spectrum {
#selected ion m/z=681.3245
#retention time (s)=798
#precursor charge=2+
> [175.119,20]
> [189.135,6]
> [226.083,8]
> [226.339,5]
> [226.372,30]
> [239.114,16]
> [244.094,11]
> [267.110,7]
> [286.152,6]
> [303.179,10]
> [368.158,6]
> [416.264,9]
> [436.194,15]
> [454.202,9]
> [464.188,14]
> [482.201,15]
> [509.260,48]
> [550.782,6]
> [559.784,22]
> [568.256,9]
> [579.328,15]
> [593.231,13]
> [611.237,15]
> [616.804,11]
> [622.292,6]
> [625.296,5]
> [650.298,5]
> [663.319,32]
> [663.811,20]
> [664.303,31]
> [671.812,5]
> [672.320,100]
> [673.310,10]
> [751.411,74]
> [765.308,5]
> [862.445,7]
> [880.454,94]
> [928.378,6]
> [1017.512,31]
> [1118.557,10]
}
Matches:
1. ENTHEATYIQR - 0.99
Calculated mass: 1360.6371 Da | Bond coverage: 9 of 10 | Protein match: Phosphatidylinositol 4-phosphate 3-kinase C2 domain-containing subunit beta (PIK3C2B, O00750) | Precursor neutral mass: 1360.634 Da | Stretches of unproven order: A6-T7
Fragment assignments: {"175.119": "y1", "226.083": "b2-H2O", "239.114": "internal TH", "244.094": "b2", "267.110": "internal HE", "286.152": "y2-NH3", "303.179": "y2", "368.158": "internal THE", "416.264": "y3", "454.202": "a4", "464.188": "b4-H2O", "482.201": "b4", "509.260": "y8++", "550.782": "y9-H2O++", "559.784": "y9++", "579.328": "y4", "593.231": "b5-H2O", "611.237": "b5", "616.804": "y10++", "672.320": "parent-H2O++", "751.411": "y6", "765.308": "b7-H2O", "862.445": "y7-H2O", "880.454": "y7", "928.378": "b8-H2O", "1017.512": "y8", "1118.557": "y9"}

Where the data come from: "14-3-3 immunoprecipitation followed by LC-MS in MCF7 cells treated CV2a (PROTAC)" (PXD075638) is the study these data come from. The origin of the sample is Homo sapiens. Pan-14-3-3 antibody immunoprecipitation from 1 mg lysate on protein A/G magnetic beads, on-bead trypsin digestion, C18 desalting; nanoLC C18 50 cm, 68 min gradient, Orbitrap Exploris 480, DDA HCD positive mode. Sample conditions: strain: MCF7; material: cells; extract: pan-14-3-3 immunoprecipitation. Proteins were digested with trypsin. The measurements used Orbitrap Exploris 480 as the mass spectrometer and HCD for fragmentation.